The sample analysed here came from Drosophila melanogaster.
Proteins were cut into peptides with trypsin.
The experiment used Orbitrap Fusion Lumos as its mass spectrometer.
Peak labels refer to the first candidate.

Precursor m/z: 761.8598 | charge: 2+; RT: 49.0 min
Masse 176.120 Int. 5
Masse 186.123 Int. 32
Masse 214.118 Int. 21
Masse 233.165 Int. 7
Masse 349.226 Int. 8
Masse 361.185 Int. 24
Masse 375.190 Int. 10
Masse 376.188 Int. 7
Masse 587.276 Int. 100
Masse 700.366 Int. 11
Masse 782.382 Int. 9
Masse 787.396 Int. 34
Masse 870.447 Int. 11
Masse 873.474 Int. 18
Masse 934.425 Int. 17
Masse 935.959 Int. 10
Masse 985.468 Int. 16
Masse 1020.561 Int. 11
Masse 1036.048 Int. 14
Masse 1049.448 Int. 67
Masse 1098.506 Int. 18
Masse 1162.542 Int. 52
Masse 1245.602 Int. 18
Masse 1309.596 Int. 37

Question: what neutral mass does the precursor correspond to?
Subtract 1.00728 from the m/z and multiply the result by 2: 1521.705 Da.

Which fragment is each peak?
587.276 = y5 | 1049.448 = y9 | 1162.542 = y10 | 1309.596 = y11 | 787.396 = y7 | 186.123 = a2 | 361.185 = b3 | 214.118 = b2 | 1245.602 = y11-CH4SO | 934.425 = y8 | 700.366 = y6 | 376.188 = int FLD

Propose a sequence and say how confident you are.
NVFLDM[+15.9949]SIPDAER [0.90]

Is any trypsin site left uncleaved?
None present.